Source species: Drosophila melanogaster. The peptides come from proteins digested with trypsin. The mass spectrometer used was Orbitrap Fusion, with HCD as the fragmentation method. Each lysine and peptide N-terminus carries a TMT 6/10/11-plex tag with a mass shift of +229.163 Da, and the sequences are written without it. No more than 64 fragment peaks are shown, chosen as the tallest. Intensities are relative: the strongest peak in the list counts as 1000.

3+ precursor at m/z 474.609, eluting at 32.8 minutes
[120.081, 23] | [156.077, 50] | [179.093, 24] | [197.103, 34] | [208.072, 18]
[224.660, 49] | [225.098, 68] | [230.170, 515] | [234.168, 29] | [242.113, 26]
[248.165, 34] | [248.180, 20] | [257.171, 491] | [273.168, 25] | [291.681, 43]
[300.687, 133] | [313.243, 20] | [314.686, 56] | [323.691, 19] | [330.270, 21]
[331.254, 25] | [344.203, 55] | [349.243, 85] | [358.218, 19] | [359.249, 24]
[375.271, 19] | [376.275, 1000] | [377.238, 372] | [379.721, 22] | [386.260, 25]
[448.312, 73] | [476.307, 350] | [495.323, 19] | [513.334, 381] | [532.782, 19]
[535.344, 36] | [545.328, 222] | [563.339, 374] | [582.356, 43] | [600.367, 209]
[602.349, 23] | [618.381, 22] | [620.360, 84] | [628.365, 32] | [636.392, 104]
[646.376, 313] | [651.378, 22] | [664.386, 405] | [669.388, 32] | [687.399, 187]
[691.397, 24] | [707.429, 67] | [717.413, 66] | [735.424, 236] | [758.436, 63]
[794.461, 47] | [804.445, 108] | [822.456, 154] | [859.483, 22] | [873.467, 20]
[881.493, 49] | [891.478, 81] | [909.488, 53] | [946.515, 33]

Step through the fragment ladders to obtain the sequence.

Precursor at m/z 474.609 and 3+, hence neutral mass 1420.805 Da.

y series, read from the C-terminus, beginning at water plus a proton (19.018):
y1 376.275: +357.257 = K(+229.16)
y2 513.334: +137.059 = H
y3 600.367: +87.033 = S
y4 687.399: +87.032 = S
y5 758.436: +71.037 = A
y6 859.483: +101.047 = T
y7 946.515: +87.032 = S
Going from the last y ion to the whole peptide (MH+): 475.30 = a gap that could be F + V, after taking off the terminal +229.16

Stepping through the b ions from the N-terminus, beginning from a proton (1.007):
b1 377.238: +376.231 = F with the terminal +229.16
b2 476.307: +99.069 = V
b3 563.339: +87.032 = S
b4 664.386: +101.047 = T
b5 735.424: +71.038 = A
b6 822.456: +87.032 = S
b7 909.488: +87.032 = S
Gap from the last b ion to MH+ - H2O: 494.31 = a gap that could be H + K(+229.16)

The spectrum matches FVSTASSHK, whose calculated mass is 1420.808 Da.

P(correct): 0.99
Assigned peaks: 120.081 (imm(F)); 197.103 (int. SH-CO); 225.098 (int. SH); 230.170 (tag ion); 257.171 (y2++); 291.681 (y3-H2O++); 300.687 (y3++); 344.203 (y4++); 349.243 (a1); 359.249 (y1-NH3); 376.275 (y1); 377.238 (b1); 379.721 (y5++); 448.312 (a2); 476.307 (b2); 495.323 (y2-H2O); 513.334 (y2); 535.344 (a3); 545.328 (b3-H2O); 563.339 (b3); 582.356 (y3-H2O); 600.367 (y3); 636.392 (a4); 646.376 (b4-H2O); 664.386 (b4); 669.388 (y4-H2O); 687.399 (y4); 707.429 (a5); 717.413 (b5-H2O); 735.424 (b5); 758.436 (y5); 794.461 (a6); 804.445 (b6-H2O); 822.456 (b6); 859.483 (y6); 881.493 (a7); 891.478 (b7-H2O); 909.488 (b7); 946.515 (y7)